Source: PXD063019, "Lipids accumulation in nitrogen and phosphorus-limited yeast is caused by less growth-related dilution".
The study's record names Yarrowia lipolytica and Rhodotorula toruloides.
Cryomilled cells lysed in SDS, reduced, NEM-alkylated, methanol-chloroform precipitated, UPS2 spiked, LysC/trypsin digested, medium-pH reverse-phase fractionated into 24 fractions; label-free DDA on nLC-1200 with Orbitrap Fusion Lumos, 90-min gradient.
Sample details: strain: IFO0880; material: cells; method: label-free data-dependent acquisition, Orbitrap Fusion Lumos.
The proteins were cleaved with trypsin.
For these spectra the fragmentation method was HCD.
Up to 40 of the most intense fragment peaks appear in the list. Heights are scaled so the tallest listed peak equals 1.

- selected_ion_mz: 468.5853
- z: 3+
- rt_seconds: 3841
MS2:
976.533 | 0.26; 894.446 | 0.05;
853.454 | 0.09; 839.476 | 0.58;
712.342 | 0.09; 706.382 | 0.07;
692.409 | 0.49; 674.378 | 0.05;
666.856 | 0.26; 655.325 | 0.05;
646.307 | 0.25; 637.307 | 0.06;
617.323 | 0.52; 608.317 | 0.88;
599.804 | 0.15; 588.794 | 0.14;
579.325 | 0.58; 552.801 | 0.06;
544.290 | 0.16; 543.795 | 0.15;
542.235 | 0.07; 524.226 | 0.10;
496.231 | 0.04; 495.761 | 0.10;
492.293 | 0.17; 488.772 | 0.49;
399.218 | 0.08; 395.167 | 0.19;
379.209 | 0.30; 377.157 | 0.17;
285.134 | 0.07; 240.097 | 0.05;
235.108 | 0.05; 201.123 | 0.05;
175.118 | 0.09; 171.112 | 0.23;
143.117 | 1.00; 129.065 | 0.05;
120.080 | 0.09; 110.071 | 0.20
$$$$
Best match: AVEQHFLSLGFR
How sure: 0.99
Runners-up: none close
Formula: C65H98N18O17
Theoretical neutral mass: 1402.7357 Da
Matched intensity: 84%
Measured neutral mass: 1402.734 Da
Explained peaks: 110.071 -> imm H | 120.080 -> imm F | 143.117 -> a2 | 171.112 -> b2 | 175.118 -> y1 | 201.123 -> int. LS | 285.134 -> int. HF | 377.157 -> int. EQH-H2O | 379.209 -> y3 | 395.167 -> int. EQH | 488.772 -> y8++ | 492.293 -> y4 | 542.235 -> int. EQHF | 543.795 -> y9-H2O++ | 544.290 -> y9-NH3++ | 552.801 -> y9++ | 579.325 -> y5 | 608.317 -> y10-H2O++ | 617.323 -> y10++ | 666.856 -> y11++ | 692.409 -> y6 | 712.342 -> b6 | 839.476 -> y7 | 894.446 -> b8-H2O | 976.533 -> y8